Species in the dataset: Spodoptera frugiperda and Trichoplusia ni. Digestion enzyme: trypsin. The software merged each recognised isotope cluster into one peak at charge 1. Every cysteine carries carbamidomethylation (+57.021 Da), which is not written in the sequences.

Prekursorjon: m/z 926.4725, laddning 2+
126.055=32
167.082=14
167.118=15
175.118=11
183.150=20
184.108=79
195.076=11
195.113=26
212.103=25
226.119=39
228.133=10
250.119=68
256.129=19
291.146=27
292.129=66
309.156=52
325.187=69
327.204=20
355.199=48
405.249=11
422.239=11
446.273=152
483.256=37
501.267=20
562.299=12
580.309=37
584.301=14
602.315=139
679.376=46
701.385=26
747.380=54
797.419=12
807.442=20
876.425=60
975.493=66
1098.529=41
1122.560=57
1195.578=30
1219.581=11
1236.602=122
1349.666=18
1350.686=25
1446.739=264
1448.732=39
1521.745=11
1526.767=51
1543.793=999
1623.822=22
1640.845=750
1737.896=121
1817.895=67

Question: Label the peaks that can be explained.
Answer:
| m/z | ion |
|---|---|
| 167.118 | internal-PP-28 |
| 175.118 | y(1) |
| 184.108 | a(2) |
| 195.076 | b(2)-17 |
| 195.113 | internal-PP |
| 212.103 | b(2) |
| 228.133 | internal-IN |
| 291.146 | b(3)-18 |
| 292.129 | b(3)-17 |
| 309.156 | b(3) |
| 325.187 | internal-PIN |
| 405.249 | internal-PPPI |
| 422.239 | internal-PPIN |
| 446.273 | y(4) |
| 747.380 | y(6) |
| 876.425 | y(7) |
| 975.493 | y(8) |
| 1122.560 | y(9) |
| 1219.581 | y(10)-17 |
| 1236.602 | y(10) |
| 1446.739 | y(12) |
| 1526.767 | y(13)-17 |
| 1543.793 | y(13) |
| 1623.822 | y(14)-17 |
| 1640.845 | y(14) |
| 1737.896 | y(15) |

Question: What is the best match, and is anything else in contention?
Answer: NPPPPINFVEWDGLTR (99%)

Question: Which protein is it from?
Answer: rRNA adenine N(6)-methyltransferase (LOC113501944, A0A7E5WEG2, Trichoplusia ni), residues 206 to 221.

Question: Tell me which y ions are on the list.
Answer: y1, y4, y6, y7, y8, y9, y10, y12, y13, y14 and y15.

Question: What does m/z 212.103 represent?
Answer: You are looking at b(2) at m/z 212.103, which corresponds to the first 2 residues (NP), charge 1+.

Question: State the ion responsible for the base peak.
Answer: The signal at m/z 1543.793 is annotated y(13): the last 13 residues (PPINFVEWDGLTR), charge 1+.